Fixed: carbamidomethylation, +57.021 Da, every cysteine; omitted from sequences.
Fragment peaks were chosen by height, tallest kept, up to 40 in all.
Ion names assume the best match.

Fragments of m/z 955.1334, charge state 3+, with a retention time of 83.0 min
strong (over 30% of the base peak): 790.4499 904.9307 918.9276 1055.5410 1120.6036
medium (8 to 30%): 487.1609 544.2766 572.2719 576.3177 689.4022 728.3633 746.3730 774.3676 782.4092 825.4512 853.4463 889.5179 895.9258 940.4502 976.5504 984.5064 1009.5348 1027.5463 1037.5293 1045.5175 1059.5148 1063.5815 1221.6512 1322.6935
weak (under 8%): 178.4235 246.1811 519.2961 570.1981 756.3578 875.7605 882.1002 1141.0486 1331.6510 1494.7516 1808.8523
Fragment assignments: 246.1811 -> y2 +VK; 519.2961 -> y4 +CL; 576.3177 -> y5 +G; 689.4022 -> y6 +L; 790.4499 -> y7 +T; 889.5179 -> y8 +V; 976.5504 -> y9 +S; 1063.5815 -> y10 +S; 1120.6036 -> y11 +G; 1221.6512 -> y12 +T; 1322.6935 -> y13 +T; 1494.7516 -> y15 +GD; 1808.8523 -> y18 +PGC; 904.9307 -> y18++; 940.4502 -> y19++ +A; 1045.5175 -> y21++ +PL; 774.3676 -> b7; 984.5064 -> b9 +PL; 1055.5410 -> b10 +A; 895.9258 -> y18-H2O++; 756.3578 -> b7-H2O; 1037.5293 -> b10-H2O; 746.3730 -> a7; 1027.5463 -> a10; 487.1609 -> internal-PGCGD; 572.2719 -> internal-PPS(+27.99)VY
Call: TTPPS(+27.99)VYPLAPGCGDTTGSSVTLGCLVK, probability 30%; T(+27.99)TPPSVYPLAPGCGDTTGSSVTLGCLVK, probability 20%; TT(+27.99)PPSVYPLAPGCGDTTGSSVTLGCLVK, probability 20%; (+27.99)-TTPPSVYPLAPGCGDTTGSSVTLGCLVK, probability 5%
Neutral mass: 2862.378 Da

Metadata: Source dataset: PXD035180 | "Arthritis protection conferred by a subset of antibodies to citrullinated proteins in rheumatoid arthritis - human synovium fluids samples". The sample derives from Homo sapiens. Recorded for this sample: material: synovial fluid, immunoprecipitated; clinical group: rheumatoid arthritis. Protease used: trypsin. Note that the data were acquired on Orbitrap Fusion Lumos with HCD fragmentation.